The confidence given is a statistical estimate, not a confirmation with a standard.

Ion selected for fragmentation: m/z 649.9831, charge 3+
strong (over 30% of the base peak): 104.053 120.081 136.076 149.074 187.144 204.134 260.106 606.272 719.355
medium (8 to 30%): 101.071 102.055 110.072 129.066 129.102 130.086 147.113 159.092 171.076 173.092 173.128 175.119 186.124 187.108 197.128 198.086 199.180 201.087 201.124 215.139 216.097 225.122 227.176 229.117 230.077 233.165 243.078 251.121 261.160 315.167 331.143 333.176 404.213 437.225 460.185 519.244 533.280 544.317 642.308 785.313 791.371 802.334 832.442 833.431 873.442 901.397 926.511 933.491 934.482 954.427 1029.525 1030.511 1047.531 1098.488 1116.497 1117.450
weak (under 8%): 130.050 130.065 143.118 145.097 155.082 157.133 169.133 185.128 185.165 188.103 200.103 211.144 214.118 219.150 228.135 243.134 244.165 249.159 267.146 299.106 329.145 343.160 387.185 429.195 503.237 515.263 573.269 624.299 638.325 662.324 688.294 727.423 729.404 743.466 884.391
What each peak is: 719.355 is y7; 606.272 is y6; 104.053 is immonium M; 187.144 is int(TL-28); 260.106 is b2; 204.134 is y2; 215.139 is int(TL); 1047.531 is y10; 129.102 is y1-18; 404.213 is y4; 802.334 is b7; 147.113 is y1; 201.087 is int(AE); 1030.511 is y10-17; 832.442 is y8; 519.244 is y5; 101.071 is immonium Q; 933.491 is y9; 102.055 is immonium E; 201.124 is int(LS); 173.128 is int(LS-28); 315.167 is y3-18; 199.180 is int(LL-28); 197.128 is int(TL-18); 130.086 is y1-17; 216.097 is int(NT); 460.185 is b4; 229.117 is int(LD); 331.143 is b3; 333.176 is y3; 198.086 is int(NT-18); 1029.525 is y10-18; 243.078 is b2-17; 785.313 is b7-17; 173.092 is int(AE-28); 251.121 is y5-18^2; 230.077 is int(DN); 225.122 is int(EL-18); 1116.497 is b10; 227.176 is int(LL); 1098.488 is b10-18; 187.108 is y2-17; 186.124 is y2-18; 200.103 is int(QA); 688.294 is b6; 515.263 is y10-18^2; 329.145 is int(QAE); 243.134 is int(EL); 214.118 is int(NV); 343.160 is int(LDN); 573.269 is b5; 188.103 is int(NT-28); 429.195 is int(AELD); 387.185 is y4-17
Putative peptide: MQAELDNVNTLLSDAEGK
Probability correct: 0.99
Modifications: none
Calculated monoisotopic mass: 1946.9255 Da
Species: Danio rerio

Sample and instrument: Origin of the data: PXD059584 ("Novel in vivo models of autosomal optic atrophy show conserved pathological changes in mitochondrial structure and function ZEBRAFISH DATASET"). The analysed material came from Danio rerio. Sample conditions: material: larval heads. The protein sample was treated with trypsin for digestion. Mass spectrometer used: Q Exactive. Fragment peaks have been charge-reduced to 1+ wherever their charge could be determined.